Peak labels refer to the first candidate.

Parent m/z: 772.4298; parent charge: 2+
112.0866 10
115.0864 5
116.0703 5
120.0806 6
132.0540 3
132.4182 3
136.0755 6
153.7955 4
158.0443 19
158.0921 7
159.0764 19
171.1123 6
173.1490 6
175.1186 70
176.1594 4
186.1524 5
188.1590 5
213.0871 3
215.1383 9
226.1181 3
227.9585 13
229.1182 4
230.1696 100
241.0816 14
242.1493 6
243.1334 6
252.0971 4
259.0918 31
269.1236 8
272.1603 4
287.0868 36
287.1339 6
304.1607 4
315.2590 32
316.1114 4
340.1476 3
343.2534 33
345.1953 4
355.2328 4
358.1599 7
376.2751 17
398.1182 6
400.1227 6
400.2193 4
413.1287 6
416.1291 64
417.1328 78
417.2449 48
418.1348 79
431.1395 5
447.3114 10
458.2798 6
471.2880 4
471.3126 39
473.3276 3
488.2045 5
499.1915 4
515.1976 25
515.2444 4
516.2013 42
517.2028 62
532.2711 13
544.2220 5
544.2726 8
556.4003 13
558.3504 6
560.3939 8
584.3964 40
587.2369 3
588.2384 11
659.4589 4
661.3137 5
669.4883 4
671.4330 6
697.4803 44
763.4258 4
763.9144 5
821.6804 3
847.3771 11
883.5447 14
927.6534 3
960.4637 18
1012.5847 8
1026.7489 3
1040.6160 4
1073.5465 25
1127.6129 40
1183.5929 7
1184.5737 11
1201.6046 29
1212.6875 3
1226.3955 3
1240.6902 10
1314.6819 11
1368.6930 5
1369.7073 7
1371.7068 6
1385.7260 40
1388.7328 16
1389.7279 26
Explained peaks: imm. R-NH3 at 112.09 | y1-NH3 at 158.09 | y1 at 175.12 | intact tag at 230.17 | y2-NH3 at 287.13 | y2 at 304.16 | a1 at 315.26 | int(EDL-H2O) at 340.15 | b1 at 343.25 | int(QLL) at 355.23 | int(EDL) at 358.16 | y3-NH3 at 400.22 | int(E(+57.02)ED-H2O) at 413.13 | y3 at 417.24 | int(E(+57.02)ED) at 431.14 | b2 at 471.31 | y4-NH3 at 515.24 | y4 at 532.27 | int(LE(+57.02)ED) at 544.22 | a3 at 556.40 | b3 at 584.40 | y5 at 661.31 | a4 at 669.49 | b4 at 697.48 | prec-H2O(2+) at 763.43 | prec-NH3(2+) at 763.91 | y6 at 847.38 | b5 at 883.54 | y7 at 960.46 | b6 at 1012.58 | y8 at 1073.55 | b7 at 1127.61 | y9-H2O at 1183.59 | y9-NH3 at 1184.57 | y9 at 1201.60 | b8 at 1240.69
Interpretation: (+229.16)-IQLLE(+57.02)EDLER
Estimated probability: 90%
Chemical formula: C64[13C]4H115N16[15N]O23 | Precursor mass error: -0.4 ppm | Explained intensity: 45% | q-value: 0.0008 | Observed mass: 1542.845 Da | Order taken from the database: none

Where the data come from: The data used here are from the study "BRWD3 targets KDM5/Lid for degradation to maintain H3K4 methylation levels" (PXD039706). The sample comes from Drosophila melanogaster. The study asks how the Cul4-DDB1 substrate receptor BRWD3 controls H3K4 methylation in Drosophila. Anti-HA immunoprecipitates from embryos expressing BRWD3-HA and from Oregon-R control embryos (three biological replicates each) were TMT-labelled, pooled and analysed together to find BRWD3 interactors. Recorded for this sample: material: embryos; time: 18-24 h after egg laying; extract: anti-HA immunoprecipitation; mixed conditions: BRWD3-HA IP and Oregon-R control IP, 3 replicates each. Digestion of the proteins employed trypsin. Spectra from Orbitrap Fusion, fragmentation method HCD.